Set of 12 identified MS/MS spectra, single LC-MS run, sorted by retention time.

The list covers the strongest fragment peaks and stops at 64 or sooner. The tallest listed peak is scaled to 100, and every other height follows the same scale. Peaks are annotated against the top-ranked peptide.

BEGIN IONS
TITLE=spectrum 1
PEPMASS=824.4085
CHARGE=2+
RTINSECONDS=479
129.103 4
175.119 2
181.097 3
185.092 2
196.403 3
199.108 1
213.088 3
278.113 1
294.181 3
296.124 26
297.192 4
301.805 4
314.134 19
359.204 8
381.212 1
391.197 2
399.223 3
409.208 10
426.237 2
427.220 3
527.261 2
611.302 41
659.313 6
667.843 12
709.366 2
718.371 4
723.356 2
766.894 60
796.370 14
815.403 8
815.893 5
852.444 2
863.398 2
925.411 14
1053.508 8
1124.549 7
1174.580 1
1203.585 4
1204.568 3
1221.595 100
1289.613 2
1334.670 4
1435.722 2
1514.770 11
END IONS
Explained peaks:
y1: 175.119
PT-18 internal: 181.097
a2: 185.092
PT internal: 199.108
b2: 213.088
b3-18: 296.124
PAK internal: 297.192
b3: 314.134
y3: 359.204
a4: 399.223
b4-18: 409.208
PAKE internal: 426.237
b4: 427.220
y9^2+: 527.261
y11^2+: 611.302
y6: 659.313
y12^2+: 667.843
y13-18^2+: 709.366
y13^2+: 718.371
y14^2+: 766.894
y7: 796.370
p-18^2+: 815.403
p-17^2+: 815.893
b8: 852.444
y8: 925.411
y9: 1053.508
y10: 1124.549
y11-18: 1203.585
y11-17: 1204.568
y11: 1221.595
b12: 1289.613
y12: 1334.670
y13: 1435.722
y14-18: 1514.770
Leading candidate: DPTLPAKEHGNEPSR
Posterior probability: 0.99
Elemental formula: C69H110N22O25 | Theoretical neutral mass: 1646.8012 Da | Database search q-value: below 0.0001 | Source protein: Uncharacterized protein (SMACR_05766, A0A8S8ZQQ4) | Residues whose order the peaks leave open: G10-E12, P13-S14

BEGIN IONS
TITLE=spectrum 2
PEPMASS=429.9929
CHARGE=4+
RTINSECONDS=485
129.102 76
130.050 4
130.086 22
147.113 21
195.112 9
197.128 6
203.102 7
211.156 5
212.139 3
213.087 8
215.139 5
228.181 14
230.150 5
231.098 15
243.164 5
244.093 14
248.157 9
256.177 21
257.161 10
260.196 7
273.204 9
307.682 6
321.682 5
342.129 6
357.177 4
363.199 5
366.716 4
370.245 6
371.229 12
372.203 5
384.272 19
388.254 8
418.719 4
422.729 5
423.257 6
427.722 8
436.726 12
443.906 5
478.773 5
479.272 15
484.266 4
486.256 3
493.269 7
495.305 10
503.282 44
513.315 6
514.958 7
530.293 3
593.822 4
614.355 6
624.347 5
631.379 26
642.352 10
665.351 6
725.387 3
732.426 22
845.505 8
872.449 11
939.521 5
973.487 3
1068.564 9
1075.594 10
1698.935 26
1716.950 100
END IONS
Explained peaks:
y1-18: 129.102
y1-17: 130.086
y1: 147.113
a2: 228.181
b5-18^2+: 248.157
b2: 256.177
b5^2+: 257.161
y2: 260.196
b6^2+: 321.682
NLE internal: 357.177
b5-18: 495.305
b5: 513.315
y10-18^2+: 593.822
b6-18: 624.347
b6: 642.352
y9: 1075.594
p: 1716.950
Leading candidate: RVISGEVNLERM(+15.99)GIK
Posterior probability: 0.90
Elemental formula: C72H129N23O23S | Theoretical neutral mass: 1715.9352 Da | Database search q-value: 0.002 | Source protein: RING-type domain-containing protein (SMACR_00335, A0A8S9A1F3) | Residues whose order the peaks leave open: R1-V2, I3-G5, V7-G13

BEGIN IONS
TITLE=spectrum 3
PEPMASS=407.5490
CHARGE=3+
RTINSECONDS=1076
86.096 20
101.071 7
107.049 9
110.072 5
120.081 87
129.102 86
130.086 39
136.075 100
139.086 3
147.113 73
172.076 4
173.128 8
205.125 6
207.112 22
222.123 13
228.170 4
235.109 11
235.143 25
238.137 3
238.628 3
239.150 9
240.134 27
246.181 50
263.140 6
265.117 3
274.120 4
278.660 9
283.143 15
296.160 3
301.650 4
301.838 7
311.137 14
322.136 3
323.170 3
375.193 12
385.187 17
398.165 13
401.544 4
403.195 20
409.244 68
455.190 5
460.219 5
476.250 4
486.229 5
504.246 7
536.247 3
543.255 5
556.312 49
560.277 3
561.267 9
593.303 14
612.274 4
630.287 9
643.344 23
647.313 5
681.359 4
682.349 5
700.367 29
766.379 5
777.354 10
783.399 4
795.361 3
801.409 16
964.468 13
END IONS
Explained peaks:
a1: 101.071
b2-18^2+: 120.081
y1-18: 129.102
y1-17: 130.086
immonium Y: 136.075
y1: 147.113
y3^2+: 205.125
SF-28 internal: 207.112
y2-18: 228.170
SF internal: 235.109
YV-28 internal: 235.143
b2-18: 239.150
b2-17: 240.134
y2: 246.181
YV internal: 263.140
YT internal: 265.117
y4^2+: 278.660
FY-28 internal: 283.143
FY internal: 311.137
p-18^3+: 401.544
b3-17: 403.195
y3: 409.244
GSFY internal: 455.190
b4-17: 504.246
y4: 556.312
b5-18: 560.277
b5-17: 561.267
y5: 643.344
b6-18: 647.313
y6-18: 682.349
y6: 700.367
y7-18: 783.399
b7-17: 795.361
y7: 801.409
y8: 964.468
Leading candidate: QKYTGSFYVK
Posterior probability: 0.99
Elemental formula: C58H85N13O16 | Theoretical neutral mass: 1219.6237 Da | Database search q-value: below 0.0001 | Source protein: non-reducing end alpha-L-arabinofuranosidase (SMACR_03542, A0A8S9A4T6) | Residues whose order the peaks leave open: Q1-K2

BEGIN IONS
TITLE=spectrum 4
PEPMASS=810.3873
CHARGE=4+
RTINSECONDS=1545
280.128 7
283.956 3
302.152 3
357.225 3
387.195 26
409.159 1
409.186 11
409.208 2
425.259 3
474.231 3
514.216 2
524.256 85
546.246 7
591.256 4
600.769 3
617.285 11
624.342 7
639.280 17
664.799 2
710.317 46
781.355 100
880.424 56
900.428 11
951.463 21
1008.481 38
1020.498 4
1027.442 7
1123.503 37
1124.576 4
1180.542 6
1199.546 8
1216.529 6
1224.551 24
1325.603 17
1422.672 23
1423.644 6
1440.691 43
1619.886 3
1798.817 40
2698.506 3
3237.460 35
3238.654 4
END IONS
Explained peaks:
y3: 387.195
b4: 409.186
PGFTA internal: 474.231
b10^2+: 514.216
y4: 524.256
b5: 546.246
b12-18^2+: 591.256
b6: 617.285
y5: 639.280
y6: 710.317
y7: 781.355
y8: 880.424
y9: 951.463
y10: 1008.481
y20^2+: 1020.498
b10: 1027.442
y11: 1123.503
y12: 1224.551
y13: 1325.603
b14-18: 1422.672
b14-17: 1423.644
b14: 1440.691
y18: 1798.817
Leading candidate: AHAEHAASHDTAKLPGFTATTDGAVAADHPDR
Posterior probability: 0.99
Elemental formula: C137H208N44O48 | Theoretical neutral mass: 3237.5188 Da | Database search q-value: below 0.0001 | Source protein: CsbD-like domain-containing protein (SMACR_07519, A0A8S8ZYG0) | Residues whose order the peaks leave open: A1-E4, A7-D10, T11-A12, K13-L14, P15-A19, P30-R32

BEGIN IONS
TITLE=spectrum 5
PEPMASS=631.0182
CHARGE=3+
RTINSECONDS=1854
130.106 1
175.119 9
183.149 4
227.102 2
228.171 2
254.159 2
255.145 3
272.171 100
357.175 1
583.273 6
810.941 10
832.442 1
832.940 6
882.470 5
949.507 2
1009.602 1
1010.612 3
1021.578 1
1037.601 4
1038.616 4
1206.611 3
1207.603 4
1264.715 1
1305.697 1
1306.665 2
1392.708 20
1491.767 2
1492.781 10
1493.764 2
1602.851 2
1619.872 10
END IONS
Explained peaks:
y1: 175.119
PE internal: 227.102
b2: 228.171
y2-18: 254.159
y2-17: 255.145
y2: 272.171
VQE internal: 357.175
PELQD internal: 583.273
y14^2+: 832.442
y8-18: 949.507
b9: 1037.601
b14-17: 1602.851
b14: 1619.872
Leading candidate: KVSVQERPIPELQDPR
Posterior probability: 0.90
Elemental formula: C82H139N25O26 | Theoretical neutral mass: 1890.0323 Da | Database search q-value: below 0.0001 | Source protein: S-(Hydroxymethyl)glutathione dehydrogenase (SMACR_00118, A0A8S8ZQR7) | Residues whose order the peaks leave open: K1-V2, S3-I9, P10-D14

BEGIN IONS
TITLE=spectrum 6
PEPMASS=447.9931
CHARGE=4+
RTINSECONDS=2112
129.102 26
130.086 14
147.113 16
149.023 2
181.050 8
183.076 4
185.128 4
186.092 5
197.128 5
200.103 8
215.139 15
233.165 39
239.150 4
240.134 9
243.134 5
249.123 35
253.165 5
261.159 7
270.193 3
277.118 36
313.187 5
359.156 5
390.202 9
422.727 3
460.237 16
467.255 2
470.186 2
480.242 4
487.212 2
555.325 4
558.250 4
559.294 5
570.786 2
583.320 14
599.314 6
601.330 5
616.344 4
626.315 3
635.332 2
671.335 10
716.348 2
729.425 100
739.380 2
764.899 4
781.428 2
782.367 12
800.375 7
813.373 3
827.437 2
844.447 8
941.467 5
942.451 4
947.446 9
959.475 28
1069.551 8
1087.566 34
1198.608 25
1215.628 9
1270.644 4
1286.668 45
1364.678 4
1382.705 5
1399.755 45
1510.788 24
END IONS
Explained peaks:
y1-18: 129.102
y1-17: 130.086
y1: 147.113
LA internal: 185.128
AQ internal: 200.103
EL-28 internal: 215.139
a2: 233.165
EL internal: 243.134
FE-28 internal: 249.123
b2: 261.159
LR internal: 270.193
FE internal: 277.118
LAQ internal: 313.187
KDD internal: 359.156
b3: 390.202
y7^2+: 422.727
y4: 460.237
y12^3+: 467.255
y8^2+: 480.242
QKDD internal: 487.212
y14^3+: 559.294
y5-17: 599.314
y5: 616.344
y11-17^2+: 635.332
y6: 729.425
y13^2+: 764.899
y7: 844.447
y8-18: 941.467
y8-17: 942.451
y8: 959.475
y9-18: 1069.551
y9: 1087.566
y10-17: 1198.608
y10: 1215.628
y11: 1286.668
y12: 1399.755
y13-18: 1510.788
Leading candidate: LFELAQKDDLRPSEK
Posterior probability: 0.99
Elemental formula: C79H129N21O26 | Theoretical neutral mass: 1787.9418 Da | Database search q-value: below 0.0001 | Source protein: Aldolase (SMACR_07611, A0A8S9A0F1) | Residues whose order the peaks leave open: P12-E14

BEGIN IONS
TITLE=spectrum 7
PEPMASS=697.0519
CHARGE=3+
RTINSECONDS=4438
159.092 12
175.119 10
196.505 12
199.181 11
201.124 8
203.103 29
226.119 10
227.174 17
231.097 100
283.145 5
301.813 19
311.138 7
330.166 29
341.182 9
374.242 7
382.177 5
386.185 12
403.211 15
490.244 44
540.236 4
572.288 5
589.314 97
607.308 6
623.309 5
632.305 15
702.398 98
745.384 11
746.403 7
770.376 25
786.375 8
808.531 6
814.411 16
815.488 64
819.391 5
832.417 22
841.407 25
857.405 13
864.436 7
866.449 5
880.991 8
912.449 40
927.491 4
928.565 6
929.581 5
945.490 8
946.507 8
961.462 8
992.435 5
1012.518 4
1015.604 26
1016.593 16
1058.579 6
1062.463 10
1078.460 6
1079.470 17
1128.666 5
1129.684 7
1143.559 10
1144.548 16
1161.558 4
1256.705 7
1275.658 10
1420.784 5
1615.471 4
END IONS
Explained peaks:
y1: 175.119
LI-28 internal: 199.181
IS internal: 201.124
a2: 203.103
LI internal: 227.174
b2: 231.097
b3: 330.166
PDK internal: 341.182
y3-17: 386.185
y3: 403.211
y4: 490.244
y5-17: 572.288
y5: 589.314
PDKYQ internal: 632.305
y6: 702.398
PDKYQI internal: 745.384
y7: 815.488
y8: 928.565
b8: 961.462
y9: 1015.604
b10-18: 1143.559
b10-17: 1144.548
Leading candidate: TEVPDKYQISLIIVSPMR
Posterior probability: 0.99
Elemental formula: C94H157N23O28S | Theoretical neutral mass: 2088.1289 Da | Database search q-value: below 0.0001 | Source protein: Phosphoglycerate mutase family protein (SMACR_08675, A0A8S8ZLF3) | Residues whose order the peaks leave open: T1-E2, P4-Q8, P16-M17
Likely co-fragmented peptide: FKEM(+15.99)DWPGAVAAYSEMIK [z=3] - y5 607.308, y6 770.376, y7 841.407, y8 912.449, b9 1078.460

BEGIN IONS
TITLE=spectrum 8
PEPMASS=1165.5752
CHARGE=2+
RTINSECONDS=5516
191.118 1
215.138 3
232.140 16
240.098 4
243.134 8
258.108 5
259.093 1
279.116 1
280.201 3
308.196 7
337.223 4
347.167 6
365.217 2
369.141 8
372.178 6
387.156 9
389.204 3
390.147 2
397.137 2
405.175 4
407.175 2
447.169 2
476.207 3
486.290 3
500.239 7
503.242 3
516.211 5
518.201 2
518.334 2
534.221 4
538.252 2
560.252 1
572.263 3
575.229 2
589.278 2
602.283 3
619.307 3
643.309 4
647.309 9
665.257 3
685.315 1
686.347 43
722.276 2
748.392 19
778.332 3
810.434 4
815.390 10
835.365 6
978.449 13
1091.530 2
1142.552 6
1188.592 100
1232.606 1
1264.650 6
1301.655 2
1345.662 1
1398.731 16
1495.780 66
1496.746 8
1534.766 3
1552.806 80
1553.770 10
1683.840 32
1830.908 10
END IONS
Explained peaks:
a2: 215.138
y2: 232.140
EQ-18 internal: 240.098
b2: 243.134
EQ internal: 258.108
EE internal: 259.093
FM internal: 279.116
PPI internal: 308.196
y3: 347.167
GPPI internal: 365.217
b3: 372.178
EQF internal: 405.175
QFM internal: 407.175
y4: 476.207
b4: 500.239
PPIPL internal: 518.334
EEQF internal: 534.221
y5-17: 572.263
a5: 619.307
b5: 647.309
y6: 686.347
y13^2+: 748.392
y7: 815.390
b7: 835.365
y8: 978.449
y9: 1091.530
b10: 1142.552
y10: 1188.592
y12: 1398.731
y13: 1495.780
y14: 1552.806
y15: 1683.840
y16: 1830.908
Leading candidate: IEEQFMGPPIPLYEPLEDGR
Posterior probability: 0.99
Elemental formula: C106H160N24O33S | Theoretical neutral mass: 2329.1300 Da | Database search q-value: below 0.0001 | Source protein: Rab GDP dissociation inhibitor (SMACR_01701, A0A8S9A132) | Residues whose order the peaks leave open: I1-E2, P9-I10, P15-L16, G19-R20

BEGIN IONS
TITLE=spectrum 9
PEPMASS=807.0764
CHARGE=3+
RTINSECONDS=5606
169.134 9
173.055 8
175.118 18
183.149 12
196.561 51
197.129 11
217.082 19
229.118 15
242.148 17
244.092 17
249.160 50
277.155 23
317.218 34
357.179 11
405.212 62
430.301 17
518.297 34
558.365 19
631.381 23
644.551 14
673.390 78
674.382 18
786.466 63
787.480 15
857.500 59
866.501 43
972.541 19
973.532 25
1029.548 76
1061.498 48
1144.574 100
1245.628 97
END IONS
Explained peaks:
DG internal: 173.055
TD internal: 217.082
ID internal: 229.118
LQ internal: 242.148
DQ internal: 244.092
a2: 249.160
b2: 277.155
y3: 317.218
LDQ internal: 357.179
b3: 405.212
y4: 430.301
b4: 518.297
y5: 558.365
b5: 631.381
y6: 673.390
y7: 786.466
y8: 857.500
y9: 972.541
y10: 1029.548
b9: 1061.498
y11: 1144.574
y12: 1245.628
Leading candidate: YLQLIDGEEITDGDALDQLGLK
Posterior probability: 0.99
Elemental formula: C106H171N25O39 | Theoretical neutral mass: 2418.2166 Da | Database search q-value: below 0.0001 | Source protein: DNA-directed RNA polymerases I, II, and III subunit RPABC5 (SMACR_05757, A0A8S8ZQP4) | Residues whose order the peaks leave open: Y1-L2, D6-E9, G20-K22

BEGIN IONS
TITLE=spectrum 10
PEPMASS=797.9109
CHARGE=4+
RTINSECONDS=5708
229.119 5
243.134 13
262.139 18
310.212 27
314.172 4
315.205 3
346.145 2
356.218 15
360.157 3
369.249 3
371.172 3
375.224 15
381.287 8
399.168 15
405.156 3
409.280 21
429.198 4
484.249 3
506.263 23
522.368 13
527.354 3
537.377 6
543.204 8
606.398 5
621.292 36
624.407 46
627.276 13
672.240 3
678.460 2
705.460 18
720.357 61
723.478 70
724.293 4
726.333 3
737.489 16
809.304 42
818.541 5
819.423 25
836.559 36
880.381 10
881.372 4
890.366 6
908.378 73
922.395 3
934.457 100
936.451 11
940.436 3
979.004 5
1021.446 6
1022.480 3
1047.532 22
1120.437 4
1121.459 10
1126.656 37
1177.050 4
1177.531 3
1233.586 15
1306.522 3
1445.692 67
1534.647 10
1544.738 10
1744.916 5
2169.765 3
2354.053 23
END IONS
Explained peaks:
ID internal: 229.119
y2: 262.139
PVL internal: 310.212
DVV internal: 314.172
b3: 315.205
VDM internal: 346.145
DML internal: 360.157
y3: 375.224
PDW internal: 399.168
PVLV internal: 409.280
DVVD internal: 429.198
y4: 506.263
PVLVL internal: 522.368
PSEND internal: 543.204
b6-18: 606.398
y5: 621.292
b6: 624.407
PDWID internal: 627.276
b7-18: 705.460
y6: 720.357
b7: 723.478
b8-18: 818.541
y7: 819.423
b8: 836.559
y8: 934.457
y9: 1047.532
y20^2+: 1177.050
y21^2+: 1233.586
y12: 1445.692
y13: 1544.738
Leading candidate: VSKPVLVLPSENDEHVPDWIDVVDMLDK
Posterior probability: 0.99
Elemental formula: C143H226N34O46S | Theoretical neutral mass: 3187.6111 Da | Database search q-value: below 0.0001 | Source protein: DUF1749-domain-containing protein (SMACR_12611, A0A8S8ZPE4) | Residues whose order the peaks leave open: V1-K3, P4-L6, P9-H15, P17-W19, D27-K28

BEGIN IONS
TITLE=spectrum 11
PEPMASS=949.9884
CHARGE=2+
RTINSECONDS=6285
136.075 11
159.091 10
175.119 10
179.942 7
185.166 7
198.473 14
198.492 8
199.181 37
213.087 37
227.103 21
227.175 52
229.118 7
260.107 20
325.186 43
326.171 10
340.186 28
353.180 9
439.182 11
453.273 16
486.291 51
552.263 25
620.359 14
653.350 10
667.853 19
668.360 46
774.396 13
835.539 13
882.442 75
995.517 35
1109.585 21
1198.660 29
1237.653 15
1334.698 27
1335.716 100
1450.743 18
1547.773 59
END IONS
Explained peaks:
y1: 175.119
a4: 325.186
PEL internal: 340.186
b4: 353.180
PDPEL internal: 552.263
y5: 620.359
y11^2+: 667.853
y7: 882.442
y8: 995.517
y10: 1237.653
y11: 1334.698
Leading candidate: (-17.03)-QGALPDPELIFDSVMKR
Posterior probability: 0.90
Elemental formula: C85H135N21O26S | Theoretical neutral mass: 1897.9608 Da | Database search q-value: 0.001 | Source protein: Linoleate diol synthase (SMACR_09193, A0A8S9A3N1) | Residues whose order the peaks leave open: Q1-L4, P5-D6, E8-L9, F11-D12, S13-K16

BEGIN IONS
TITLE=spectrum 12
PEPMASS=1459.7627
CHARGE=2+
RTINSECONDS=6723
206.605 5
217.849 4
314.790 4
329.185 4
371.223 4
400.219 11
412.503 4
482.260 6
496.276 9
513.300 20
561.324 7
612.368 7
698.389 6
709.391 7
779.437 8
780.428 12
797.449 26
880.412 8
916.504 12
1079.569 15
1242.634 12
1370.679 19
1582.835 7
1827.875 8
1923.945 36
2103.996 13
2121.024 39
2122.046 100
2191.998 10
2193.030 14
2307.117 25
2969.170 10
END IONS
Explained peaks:
y3-18: 371.223
b4: 400.219
b5-17: 496.276
b5: 513.300
y5: 561.324
b6: 612.368
b7-17: 709.391
b8-18: 779.437
b8-17: 780.428
b8: 797.449
y8: 916.504
y9: 1079.569
y10: 1242.634
y11: 1370.679
y13: 1582.835
y16: 1923.945
y18: 2122.046
y20: 2307.117
Leading candidate: LATNLVNAPTPEDLVQYYNQLATELK
Posterior probability: 0.90
Elemental formula: C131H208N32O43 | Theoretical neutral mass: 2917.5073 Da | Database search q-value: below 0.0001 | Source protein: Phosphoacetylglucosamine mutase (SMACR_05188, A0A8S8ZSI7) | Residues whose order the peaks leave open: L1-N4, N7-A8, P9-T10, P11-D13, L14-V15, N19-L21, A22-K26

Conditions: Species of origin: Sordaria macrospora. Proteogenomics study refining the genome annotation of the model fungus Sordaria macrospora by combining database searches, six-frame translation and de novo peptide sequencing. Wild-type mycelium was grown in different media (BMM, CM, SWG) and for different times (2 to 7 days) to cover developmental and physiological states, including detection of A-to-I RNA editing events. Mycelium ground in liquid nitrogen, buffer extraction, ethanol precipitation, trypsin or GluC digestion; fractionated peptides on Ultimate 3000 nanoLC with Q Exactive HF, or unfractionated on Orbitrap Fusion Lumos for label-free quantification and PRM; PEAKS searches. Experimental condition: strain: R19027 (wild type); genotype: wild type; genome: PRJNA391581; material: mycelium; time: 7 days; medium: BMM liquid medium; method: trypsin digestion, pH 8. The enzyme used for digestion was trypsin.